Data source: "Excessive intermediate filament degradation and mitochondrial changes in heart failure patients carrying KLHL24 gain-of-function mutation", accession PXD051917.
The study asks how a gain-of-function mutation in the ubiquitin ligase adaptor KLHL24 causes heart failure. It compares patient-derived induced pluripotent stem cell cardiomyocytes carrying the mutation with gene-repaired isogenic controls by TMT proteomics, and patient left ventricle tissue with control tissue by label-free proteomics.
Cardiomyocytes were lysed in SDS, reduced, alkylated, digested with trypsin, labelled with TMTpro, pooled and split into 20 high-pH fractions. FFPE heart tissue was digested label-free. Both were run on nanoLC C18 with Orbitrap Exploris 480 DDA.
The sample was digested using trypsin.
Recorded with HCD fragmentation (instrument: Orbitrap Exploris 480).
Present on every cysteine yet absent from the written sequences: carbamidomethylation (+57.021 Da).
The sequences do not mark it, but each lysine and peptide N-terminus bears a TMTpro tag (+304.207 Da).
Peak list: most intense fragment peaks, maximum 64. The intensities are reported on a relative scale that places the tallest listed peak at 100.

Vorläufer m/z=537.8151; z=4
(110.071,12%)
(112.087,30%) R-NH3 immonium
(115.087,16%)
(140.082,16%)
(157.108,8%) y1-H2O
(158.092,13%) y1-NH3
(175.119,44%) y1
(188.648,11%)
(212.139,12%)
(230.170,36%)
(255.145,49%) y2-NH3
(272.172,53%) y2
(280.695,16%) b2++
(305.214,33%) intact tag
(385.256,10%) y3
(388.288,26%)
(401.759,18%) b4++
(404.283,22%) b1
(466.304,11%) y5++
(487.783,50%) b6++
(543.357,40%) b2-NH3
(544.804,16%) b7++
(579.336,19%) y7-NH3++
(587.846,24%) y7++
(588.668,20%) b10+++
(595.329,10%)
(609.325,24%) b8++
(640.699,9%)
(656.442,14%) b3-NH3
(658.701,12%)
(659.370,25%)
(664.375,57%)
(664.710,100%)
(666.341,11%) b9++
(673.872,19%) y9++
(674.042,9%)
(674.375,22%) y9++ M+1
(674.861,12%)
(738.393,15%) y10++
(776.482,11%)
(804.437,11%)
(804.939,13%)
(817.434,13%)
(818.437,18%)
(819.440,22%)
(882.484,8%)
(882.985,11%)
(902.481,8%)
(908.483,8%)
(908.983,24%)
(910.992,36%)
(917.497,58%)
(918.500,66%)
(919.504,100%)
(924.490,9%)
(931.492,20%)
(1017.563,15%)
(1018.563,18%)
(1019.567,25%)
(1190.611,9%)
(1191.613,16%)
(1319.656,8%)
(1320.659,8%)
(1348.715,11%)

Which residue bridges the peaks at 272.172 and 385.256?
The gap equals 113.084 and corresponds to leucine or isoleucine (L/I), which has a residue mass of 113.084.

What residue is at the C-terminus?
Arginine, written R.

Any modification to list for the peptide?
No, there is none to report.

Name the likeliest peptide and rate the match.
VRIEGDNENKLPR
Est. probability: 99%
Close rivals: none found

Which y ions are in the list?
y1, y2, y3, y5, y7, y9 and y10.